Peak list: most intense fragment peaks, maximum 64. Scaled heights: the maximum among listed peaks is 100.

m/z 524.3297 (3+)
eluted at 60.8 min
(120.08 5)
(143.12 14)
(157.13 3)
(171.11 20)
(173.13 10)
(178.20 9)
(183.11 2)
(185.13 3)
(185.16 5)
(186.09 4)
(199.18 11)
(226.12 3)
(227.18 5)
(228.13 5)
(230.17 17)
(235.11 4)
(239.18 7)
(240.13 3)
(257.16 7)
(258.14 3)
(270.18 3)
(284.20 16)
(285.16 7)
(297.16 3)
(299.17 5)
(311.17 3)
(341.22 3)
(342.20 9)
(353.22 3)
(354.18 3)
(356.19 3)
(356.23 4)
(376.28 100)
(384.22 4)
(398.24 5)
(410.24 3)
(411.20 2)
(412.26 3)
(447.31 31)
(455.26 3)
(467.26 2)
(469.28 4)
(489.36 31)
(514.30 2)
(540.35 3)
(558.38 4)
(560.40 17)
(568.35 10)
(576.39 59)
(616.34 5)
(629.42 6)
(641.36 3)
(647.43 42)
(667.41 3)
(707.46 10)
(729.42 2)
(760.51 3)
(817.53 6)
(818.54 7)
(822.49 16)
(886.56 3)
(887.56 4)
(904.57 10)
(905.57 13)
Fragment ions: 376.28 is y1, 489.36 is y2, 576.39 is y3, 647.43 is y4, 760.51 is y5, 817.53 is y6, 904.57 is y7, 171.11 is b2, 284.20 is b3, 568.35 is b7, 667.41 is b8, 558.38 is y3-H2O, 629.42 is y4-H2O, 886.56 is y7-H2O, 143.12 is a2, 540.35 is a7, 157.13 is int(AI-CO), 185.13 is int(AI), 186.09 is int(GAG), 228.13 is int(VGA), 240.13 is int(SGL-H2O), 258.14 is int(SGL), 270.18 is int(IVG), 285.16 is int(VGAG), 341.22 is int(AIVG), 230.17 is tag ion, 818.54 is y6 isotope
Sequence: VAIVGAGVSGLASIK[+229.1629]
Assignment confidence: 99%
Chemical formula: C68[13C]4H128N17[15N]O20
Intensity explained: 63%
Bond coverage: 10 of 14
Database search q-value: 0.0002
Neutral mass: 1569.967 Da

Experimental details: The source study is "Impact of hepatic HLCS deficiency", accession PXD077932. The origin of the sample is Mus musculus. Experimental condition: run type: fraction series; material: liver; genotype: Hlcs floxed; time: 24 h fasted; tmt mix: eGFP-injected control and iCre-injected Hlcs liver knockout; fraction: 8. The digestion used trypsin. Fragment spectra were generated by HCD and measured on Orbitrap Fusion Lumos.